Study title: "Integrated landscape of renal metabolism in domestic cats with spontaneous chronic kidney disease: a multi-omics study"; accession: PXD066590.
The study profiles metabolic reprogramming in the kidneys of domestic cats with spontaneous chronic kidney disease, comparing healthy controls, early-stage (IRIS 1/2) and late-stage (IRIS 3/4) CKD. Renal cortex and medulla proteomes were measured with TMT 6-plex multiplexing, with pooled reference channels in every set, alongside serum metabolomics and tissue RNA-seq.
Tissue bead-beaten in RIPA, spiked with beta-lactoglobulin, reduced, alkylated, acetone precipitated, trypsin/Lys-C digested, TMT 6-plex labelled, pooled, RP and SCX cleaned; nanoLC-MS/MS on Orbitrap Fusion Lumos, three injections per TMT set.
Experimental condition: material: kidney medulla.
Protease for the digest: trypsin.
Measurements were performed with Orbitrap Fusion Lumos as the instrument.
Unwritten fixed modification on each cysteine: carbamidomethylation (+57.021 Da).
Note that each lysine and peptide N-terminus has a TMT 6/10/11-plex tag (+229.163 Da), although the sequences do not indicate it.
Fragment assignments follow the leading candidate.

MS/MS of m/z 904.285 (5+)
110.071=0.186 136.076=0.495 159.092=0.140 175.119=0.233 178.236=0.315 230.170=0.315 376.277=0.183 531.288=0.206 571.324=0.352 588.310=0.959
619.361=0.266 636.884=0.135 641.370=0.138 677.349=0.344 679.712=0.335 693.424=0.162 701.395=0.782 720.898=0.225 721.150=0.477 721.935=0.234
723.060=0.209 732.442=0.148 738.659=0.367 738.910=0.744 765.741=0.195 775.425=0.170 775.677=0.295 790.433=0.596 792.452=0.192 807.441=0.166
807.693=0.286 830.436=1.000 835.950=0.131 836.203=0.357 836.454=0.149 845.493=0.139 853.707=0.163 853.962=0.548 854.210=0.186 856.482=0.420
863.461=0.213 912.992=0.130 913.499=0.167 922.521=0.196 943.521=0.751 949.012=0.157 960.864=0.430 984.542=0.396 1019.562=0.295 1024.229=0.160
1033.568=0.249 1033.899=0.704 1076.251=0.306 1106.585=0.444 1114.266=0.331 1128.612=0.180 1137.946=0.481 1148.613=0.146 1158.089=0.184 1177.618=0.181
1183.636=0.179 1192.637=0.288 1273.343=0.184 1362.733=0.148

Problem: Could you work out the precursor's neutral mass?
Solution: Multiplying (m/z − 1.00728) by 5 gives a neutral mass of 4516.389 Da.

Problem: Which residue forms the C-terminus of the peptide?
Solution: Arginine, i.e. R.

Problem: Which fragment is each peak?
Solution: H immonium 110.071, Y immonium 136.076, y_1 175.119, cleaved tag 230.170, y_5 531.288, b_11^3+ 571.324, y_6 588.310, b_13^3+ 641.370, b_4 677.349, b_14^3+ 679.712, y_7 701.395, b_16^3+ 765.741, b_5 790.433, b_10^2+ 792.452, y_8 830.436, b_11^2+ 856.482, b_18^3+ 922.521, y_9 943.521, b_19^3+ 960.864, b_20^3+ 984.542, b_21^3+ 1033.568, b_21^3+ isotope 1033.899, b_22^3+ 1076.251, y_10 1106.585, b_23^3+ 1114.266, b_24^3+ 1137.946, y_11 1177.618

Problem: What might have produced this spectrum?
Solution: CSSILLHGKEQPLDEELKDAFQNAYLELGGLGER
ID confidence: high, 99%

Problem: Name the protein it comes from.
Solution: Sodium/potassium-transporting ATPase subunit alpha (ATP1A1, A0ABI8A2Q4), residues 548 to 581.

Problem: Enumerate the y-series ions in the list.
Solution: y1, y5, y6, y7, y8, y9, y10 and y11.